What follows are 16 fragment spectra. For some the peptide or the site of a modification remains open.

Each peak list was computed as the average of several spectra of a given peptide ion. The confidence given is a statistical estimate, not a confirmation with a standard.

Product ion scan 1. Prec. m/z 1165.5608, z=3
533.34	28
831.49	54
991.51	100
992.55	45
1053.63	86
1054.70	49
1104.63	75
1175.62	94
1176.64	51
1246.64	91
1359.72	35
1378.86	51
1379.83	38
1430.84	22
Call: PLDPPERPVTYLPENAC[+57.0215]DALAAIC[+57.0215]GIQDGEGR
Conf.: fairly high, 90%
Modified residues: carbamidomethylation on C17 and carbamidomethylation on C24; Explained intensity: 84%
Assignments: 533.34 (y5) | 831.49 (y8) | 991.51 (y9) | 992.55 (y9 iso1) | 1104.63 (y10) | 1175.62 (y11) | 1176.64 (y11 iso1) | 1246.64 (y12) | 1359.72 (y13) | 1378.86 (b12) | 1379.83 (b12 iso1) | 1430.84 (y14)

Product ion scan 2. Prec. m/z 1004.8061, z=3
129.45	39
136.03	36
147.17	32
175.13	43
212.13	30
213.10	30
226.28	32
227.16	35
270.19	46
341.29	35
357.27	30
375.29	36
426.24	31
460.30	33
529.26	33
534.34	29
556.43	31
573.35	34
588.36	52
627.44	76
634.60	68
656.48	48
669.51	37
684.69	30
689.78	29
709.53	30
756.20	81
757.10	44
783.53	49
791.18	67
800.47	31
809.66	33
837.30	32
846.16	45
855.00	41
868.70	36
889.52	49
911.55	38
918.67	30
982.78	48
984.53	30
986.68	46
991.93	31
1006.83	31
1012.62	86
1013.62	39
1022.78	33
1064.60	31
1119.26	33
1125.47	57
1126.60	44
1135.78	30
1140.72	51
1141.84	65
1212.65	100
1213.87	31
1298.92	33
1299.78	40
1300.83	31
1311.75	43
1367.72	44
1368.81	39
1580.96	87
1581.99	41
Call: NPTM[+15.9949]ILAEN[+0.9840]GMDQPGDVSITQGVHDTVR
Conf.: medium, 75%
Other contenders: NPTM[+15.9949]ILAENGMDQ[+0.9840]PGDVSITQGVHDTVR (very low, 25%)
Localization is not certain.
Assignments for the first candidate: 175.13 (y1) | 212.13 (b2) | 357.27 (y3-H2O) | 375.29 (y3) | 460.30 (b4) | 573.35 (b5) | 627.44 (y5) | 709.53 (y6-NH3) | 783.53 (y7) | 791.18 (y15++) | 855.00 (y16++) | 911.55 (y8) | 1006.83 (y19++) | 1012.62 (y9) | 1013.62 (y9 iso1) | 1125.47 (y10) | 1126.60 (y10 iso1) | 1212.65 (y11) | 1311.75 (y12) | 1580.96 (y15) | 1581.99 (y15 iso1)

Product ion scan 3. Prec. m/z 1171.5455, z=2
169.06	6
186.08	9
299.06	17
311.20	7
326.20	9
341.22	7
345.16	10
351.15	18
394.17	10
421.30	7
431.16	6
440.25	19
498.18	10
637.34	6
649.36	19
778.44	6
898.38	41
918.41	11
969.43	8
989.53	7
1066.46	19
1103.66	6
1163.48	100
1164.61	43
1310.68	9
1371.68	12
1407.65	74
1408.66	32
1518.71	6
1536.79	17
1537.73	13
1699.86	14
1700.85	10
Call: QGLSAWYEPFPPAPNGDPNER
Conf.: high, 99%
Modified residues: none; Explained intensity: 79%
Assignments: 169.06 (b2-NH3) | 186.08 (b2) | 299.06 (b3) | 440.25 (b5-NH3) | 498.18 (y4-NH3) | 778.44 (a7) | 898.38 (y8) | 918.41 (b8-NH3) | 969.43 (y9) | 1066.46 (y10) | 1163.48 (y11) | 1164.61 (y11 iso1) | 1310.68 (y12) | 1407.65 (y13) | 1408.66 (y13 iso1) | 1518.71 (y14-H2O) | 1536.79 (y14) | 1537.73 (y14 iso1) | 1699.86 (y15) | 1700.85 (y15 iso1)

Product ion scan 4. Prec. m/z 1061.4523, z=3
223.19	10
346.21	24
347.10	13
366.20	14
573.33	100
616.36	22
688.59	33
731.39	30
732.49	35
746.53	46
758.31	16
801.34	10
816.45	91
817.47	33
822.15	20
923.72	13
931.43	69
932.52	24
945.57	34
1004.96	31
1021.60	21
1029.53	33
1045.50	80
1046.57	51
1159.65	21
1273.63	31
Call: LHGGHNDVDNTSEGGSM[+15.9949]ANDLNDAGDINNGR
Conf.: fairly high, 90%
Modified residues: oxidation on M17; Explained intensity: 68%
Assignments: 223.19 (a2) | 346.21 (y3) | 366.20 (b7++) | 573.33 (y5) | 616.36 (b6) | 731.39 (b7) | 816.45 (y8) | 817.47 (y8 iso1) | 931.43 (y9) | 932.52 (y9 iso1) | 945.57 (b9) | 1045.50 (y10) | 1046.57 (y10 iso1) | 1273.63 (y12)

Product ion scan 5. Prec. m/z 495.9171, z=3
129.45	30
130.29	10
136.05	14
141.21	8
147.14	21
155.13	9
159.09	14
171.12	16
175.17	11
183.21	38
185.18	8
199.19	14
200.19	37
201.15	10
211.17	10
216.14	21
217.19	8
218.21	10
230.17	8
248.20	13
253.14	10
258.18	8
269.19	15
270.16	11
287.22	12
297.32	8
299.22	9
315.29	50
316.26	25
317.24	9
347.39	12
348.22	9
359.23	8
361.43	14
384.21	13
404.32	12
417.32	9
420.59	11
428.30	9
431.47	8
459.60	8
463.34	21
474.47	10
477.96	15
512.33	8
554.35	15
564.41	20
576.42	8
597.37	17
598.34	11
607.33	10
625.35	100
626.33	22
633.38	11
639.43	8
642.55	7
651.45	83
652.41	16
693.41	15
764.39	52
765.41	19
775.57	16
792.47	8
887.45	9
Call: MHDLGAPISTSQTK
Conf.: high, 99%
Modified residues: none; Explained intensity: 44%
Assignments: 147.14 (y1) | 230.17 (y2-H2O) | 248.20 (y2) | 269.19 (b2) | 359.23 (y3-NH3) | 384.21 (b3) | 431.47 (y8++) | 463.34 (y4) | 512.33 (b10++) | 554.35 (b5) | 564.41 (y5) | 597.37 (a6) | 607.33 (b6-H2O) | 625.35 (b6) | 626.33 (b6 iso1) | 633.38 (y6-H2O) | 651.45 (y6) | 652.41 (y6 iso1) | 764.39 (y7) | 765.41 (y7 iso1)

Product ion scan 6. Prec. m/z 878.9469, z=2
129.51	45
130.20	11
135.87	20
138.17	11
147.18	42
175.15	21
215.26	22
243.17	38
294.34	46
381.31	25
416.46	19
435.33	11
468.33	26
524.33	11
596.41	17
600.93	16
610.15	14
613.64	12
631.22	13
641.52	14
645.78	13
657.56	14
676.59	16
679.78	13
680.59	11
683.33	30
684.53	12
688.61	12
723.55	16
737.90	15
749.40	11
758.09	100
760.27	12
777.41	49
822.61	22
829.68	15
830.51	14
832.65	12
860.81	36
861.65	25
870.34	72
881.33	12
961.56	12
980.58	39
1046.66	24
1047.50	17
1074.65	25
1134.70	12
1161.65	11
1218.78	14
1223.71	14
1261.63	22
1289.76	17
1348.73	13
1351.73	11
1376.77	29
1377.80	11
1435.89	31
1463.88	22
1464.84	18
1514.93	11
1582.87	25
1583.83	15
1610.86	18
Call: LEYQSRPSISGASSFK
Conf.: high, 99%
Modified residues: none; Explained intensity: 61%
Assignments: 130.20 (y1-NH3) | 147.18 (y1) | 215.26 (a2) | 243.17 (b2) | 294.34 (y2) | 381.31 (y3) | 468.33 (y4) | 596.41 (y6) | 676.59 (y13++) | 683.33 (y7) | 684.53 (y7 iso1) | 758.09 (y14++) | 777.41 (b6) | 822.61 (y15++) | 870.34 (precursor-H2O++) | 961.56 (b8) | 980.58 (y10) | 1046.66 (a9) | 1074.65 (b9) | 1161.65 (b10) | 1218.78 (b11) | 1223.71 (y12) | 1289.76 (b12) | 1348.73 (a13) | 1351.73 (y13) | 1376.77 (b13) | 1377.80 (b13 iso1) | 1463.88 (b14) | 1464.84 (b14 iso1) | 1514.93 (y14) | 1582.87 (a15) | 1610.86 (b15)

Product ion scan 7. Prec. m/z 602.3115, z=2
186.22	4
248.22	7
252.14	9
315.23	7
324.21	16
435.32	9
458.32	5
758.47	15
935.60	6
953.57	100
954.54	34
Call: LHWSYALADK
Conf.: low, 60%
Other contenders: something else (low, 40%)
Assignments: 315.23 (y3-H2O) | 758.47 (b6) | 935.60 (y8-H2O) | 953.57 (y8) | 954.54 (y8 iso1)

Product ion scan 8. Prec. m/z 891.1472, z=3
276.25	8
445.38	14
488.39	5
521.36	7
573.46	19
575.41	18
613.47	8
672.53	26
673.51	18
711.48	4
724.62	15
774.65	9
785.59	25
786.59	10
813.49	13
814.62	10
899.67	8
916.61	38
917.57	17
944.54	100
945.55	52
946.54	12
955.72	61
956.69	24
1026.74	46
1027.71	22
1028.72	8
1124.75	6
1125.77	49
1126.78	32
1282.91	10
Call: REGVC[+57.0215]AASLPTTM[+15.9949]GVVAGLLVQNALK
Conf.: fairly high, 90%
Modified residues: carbamidomethylation on C5 and oxidation on M13; Explained intensity: 80%
Assignments: 445.38 (y4) | 521.36 (b10++) | 573.46 (y5) | 672.53 (y6) | 724.62 (b14++) | 785.59 (y7) | 786.59 (y7 iso1) | 813.49 (b8-H2O) | 916.61 (a9) | 944.54 (b9) | 945.55 (b9 iso1) | 955.72 (y9) | 956.69 (y9 iso1) | 1026.74 (y10) | 1027.71 (y10 iso1) | 1124.75 (b11-H2O) | 1125.77 (y11) | 1126.78 (y11 iso1)

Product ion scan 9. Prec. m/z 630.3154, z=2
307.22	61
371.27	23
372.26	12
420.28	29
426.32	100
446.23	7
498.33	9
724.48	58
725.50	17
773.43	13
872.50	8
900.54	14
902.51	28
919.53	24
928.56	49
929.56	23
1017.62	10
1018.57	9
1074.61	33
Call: NAGVQC[+57.0215]PLLC[+57.0215]K
Conf.: fairly high, 90%
Modified residues: carbamidomethylation on C6 and carbamidomethylation on C10; Explained intensity: 30%
Assignments: 307.22 (y2) | 420.28 (y3) | 773.43 (y6-NH3) | 900.54 (y7-H2O) | 1017.62 (y8) | 1074.61 (y9)

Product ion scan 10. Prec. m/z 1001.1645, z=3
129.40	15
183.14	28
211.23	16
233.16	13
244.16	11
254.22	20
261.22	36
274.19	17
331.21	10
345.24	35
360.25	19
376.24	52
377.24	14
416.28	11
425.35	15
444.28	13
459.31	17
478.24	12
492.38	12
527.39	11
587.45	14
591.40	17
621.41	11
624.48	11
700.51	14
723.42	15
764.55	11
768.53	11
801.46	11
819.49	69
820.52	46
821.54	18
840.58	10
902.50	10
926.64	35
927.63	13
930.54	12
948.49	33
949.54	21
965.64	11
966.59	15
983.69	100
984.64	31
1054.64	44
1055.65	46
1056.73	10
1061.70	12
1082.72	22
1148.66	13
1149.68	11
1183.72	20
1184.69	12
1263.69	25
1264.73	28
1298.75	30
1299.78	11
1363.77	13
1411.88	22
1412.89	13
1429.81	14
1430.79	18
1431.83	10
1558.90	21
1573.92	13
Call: LLHQEFASGAPYDPLVDSIEPSSSSINK
Conf.: high, 99%
Modified residues: none; Explained intensity: 38%
Assignments: 244.16 (y2-NH3) | 261.22 (y2) | 444.28 (y4-NH3) | 492.38 (b4) | 621.41 (b5) | 768.53 (b6) | 801.46 (y8-H2O) | 819.49 (y8) | 930.54 (y9-H2O) | 948.49 (y9) | 949.54 (y9 iso1) | 965.64 (b9-H2O or y18-H2O++) | 983.69 (b9) | 984.64 (b9 iso1) | 1054.64 (b10) | 1061.70 (y10) | 1148.66 (y11) | 1149.68 (y11 iso1) | 1263.69 (y12) | 1429.81 (b13)

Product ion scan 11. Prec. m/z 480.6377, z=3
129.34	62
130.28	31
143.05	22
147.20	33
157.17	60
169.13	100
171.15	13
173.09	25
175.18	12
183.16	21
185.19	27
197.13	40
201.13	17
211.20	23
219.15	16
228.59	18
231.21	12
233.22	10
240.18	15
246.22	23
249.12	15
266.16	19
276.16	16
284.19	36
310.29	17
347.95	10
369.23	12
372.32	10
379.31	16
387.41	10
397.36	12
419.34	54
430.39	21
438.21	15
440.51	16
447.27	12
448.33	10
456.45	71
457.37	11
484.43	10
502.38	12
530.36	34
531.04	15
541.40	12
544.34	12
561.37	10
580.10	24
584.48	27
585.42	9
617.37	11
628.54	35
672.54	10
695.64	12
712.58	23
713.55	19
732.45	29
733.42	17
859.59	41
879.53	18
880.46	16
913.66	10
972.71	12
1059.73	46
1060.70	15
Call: LAPVSLFQKPIVK
Conf.: high, 99%
Modified residues: none; Explained intensity: 40%
Assignments: 147.20 (y1) | 157.17 (a2) | 185.19 (b2) | 246.22 (y2) | 419.34 (y11+++) | 430.39 (y7++) | 456.45 (y4) | 457.37 (y4 iso1) | 530.36 (y9++) | 541.40 (b10++) | 580.10 (y10++) | 584.48 (y5) | 585.42 (y5 iso1) | 628.54 (y11++) | 712.58 (y6) | 859.59 (y7) | 972.71 (y8) | 1059.73 (y9) | 1060.70 (y9 iso1)

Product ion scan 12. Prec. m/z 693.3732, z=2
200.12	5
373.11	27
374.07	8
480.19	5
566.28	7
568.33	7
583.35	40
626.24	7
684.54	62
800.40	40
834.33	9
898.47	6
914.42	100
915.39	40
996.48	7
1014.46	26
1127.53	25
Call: QMLVNGC[+57.0215]PVVLR
Conf.: fairly high, 90%
Modified residues: carbamidomethylation on C7; Explained intensity: 82%
Assignments: 373.11 (b3) | 374.07 (b3 iso1) | 566.28 (y5-NH3) | 568.33 (b5-H2O) | 583.35 (y5) | 626.24 (b6-NH3) | 684.54 (precursor-H2O++) | 800.40 (y7) | 914.42 (y8) | 915.39 (y8 iso1) | 996.48 (y9-NH3)

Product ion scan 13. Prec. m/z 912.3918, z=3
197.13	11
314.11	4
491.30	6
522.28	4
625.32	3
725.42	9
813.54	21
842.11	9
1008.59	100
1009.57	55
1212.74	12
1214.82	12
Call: NPPTESLES[+79.9663]EDEDGFPVSFSESKK
Conf.: very low, 25%
Other contenders: NPPTES[+79.9663]LESEDEDGFPVSFSESKK (very low, 25%); NPPT[+79.9663]ESLESEDEDGFPVSFSESKK (very low, 10%); something else (low, 40%)
Localization is not certain.
Assignments for the first candidate: 314.11 (b6++) | 491.30 (y4) | 522.28 (b5-NH3) | 725.42 (y6) | 1008.59 (y9) | 1009.57 (y9 iso1) | 1212.74 (y11)

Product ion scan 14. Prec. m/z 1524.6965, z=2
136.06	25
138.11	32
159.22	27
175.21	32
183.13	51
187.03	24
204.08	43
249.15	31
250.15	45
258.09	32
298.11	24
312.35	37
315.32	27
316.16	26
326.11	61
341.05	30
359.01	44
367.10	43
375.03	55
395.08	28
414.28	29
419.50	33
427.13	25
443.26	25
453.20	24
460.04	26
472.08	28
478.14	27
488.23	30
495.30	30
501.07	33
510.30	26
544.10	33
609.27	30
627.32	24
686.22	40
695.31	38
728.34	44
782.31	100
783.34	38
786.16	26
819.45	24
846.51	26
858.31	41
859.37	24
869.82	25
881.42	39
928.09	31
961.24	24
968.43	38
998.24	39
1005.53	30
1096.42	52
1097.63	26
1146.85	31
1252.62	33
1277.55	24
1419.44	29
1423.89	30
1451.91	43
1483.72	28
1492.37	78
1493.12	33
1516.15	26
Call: NYPIDSWEFGNELSGSGVGASVSAEQYGK
Conf.: fairly high, 90%
Modified residues: none; Explained intensity: 36%
Assignments: 136.06 (imm(Y)) | 159.22 (imm(W)) | 187.03 (y2-NH3) | 204.08 (y2) | 250.15 (a2) | 367.10 (y3) | 375.03 (b3) | 478.14 (y4-NH3) | 488.23 (b4) | 495.30 (y4) | 695.31 (y6) | 782.31 (y7) | 783.34 (y7 iso1) | 858.31 (b7-H2O) | 881.42 (y8) | 968.43 (y9) | 1005.53 (b8) | 1096.42 (y11) | 1252.62 (y13) | 1483.72 (y16)

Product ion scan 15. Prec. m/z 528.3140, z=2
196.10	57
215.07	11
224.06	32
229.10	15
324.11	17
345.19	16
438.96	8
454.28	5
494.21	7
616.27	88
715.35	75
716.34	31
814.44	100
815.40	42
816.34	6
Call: QIVVAAEVAR
Conf.: fairly high, 90%
Modified residues: none; Explained intensity: 83%
Assignments: 224.06 (b2-H2O) | 229.10 (y2-NH3) | 324.11 (b3-NH3) | 345.19 (y3) | 494.21 (b5-NH3) | 616.27 (y6) | 715.35 (y7) | 716.34 (y7 iso1) | 814.44 (y8) | 815.40 (y8 iso1)

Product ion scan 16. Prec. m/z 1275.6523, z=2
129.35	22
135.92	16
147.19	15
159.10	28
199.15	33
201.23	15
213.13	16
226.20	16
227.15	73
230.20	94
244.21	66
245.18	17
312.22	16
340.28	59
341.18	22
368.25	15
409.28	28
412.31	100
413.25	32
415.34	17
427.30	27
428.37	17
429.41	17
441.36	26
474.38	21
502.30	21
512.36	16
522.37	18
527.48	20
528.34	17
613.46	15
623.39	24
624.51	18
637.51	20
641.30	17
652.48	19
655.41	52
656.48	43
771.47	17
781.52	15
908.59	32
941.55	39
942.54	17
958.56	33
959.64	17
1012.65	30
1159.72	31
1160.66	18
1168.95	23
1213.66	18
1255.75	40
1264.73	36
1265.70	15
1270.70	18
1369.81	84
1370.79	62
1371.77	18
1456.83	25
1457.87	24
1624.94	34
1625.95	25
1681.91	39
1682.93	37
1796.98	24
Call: LTPELSLDGPASPLFAGLDEDPAPK
Conf.: high, 99%
Modified residues: none; Explained intensity: 50%
Assignments: 147.19 (y1) | 226.20 (y2-H2O) | 244.21 (y2) | 312.22 (b3) | 412.31 (y4) | 413.25 (y4 iso1) | 441.36 (b4) | 527.48 (y5) | 613.46 (a6) | 623.39 (b6-H2O) | 771.47 (y7) | 908.59 (b9-H2O) | 941.55 (y9) | 942.54 (y9 iso1) | 1012.65 (y10) | 1159.72 (y11) | 1160.66 (y11 iso1) | 1168.95 (y23++) | 1255.75 (y12-NH3) | 1369.81 (y13) | 1370.79 (y13 iso1) | 1456.83 (y14) | 1457.87 (y14 iso1) | 1624.94 (y16) | 1625.95 (y16 iso1) | 1681.91 (y17) | 1682.93 (y17 iso1) | 1796.98 (y18)

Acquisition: Organism: Zea mays. The fragmentation method was HCD. MS2 resolution: low (0.5 m/z tolerance).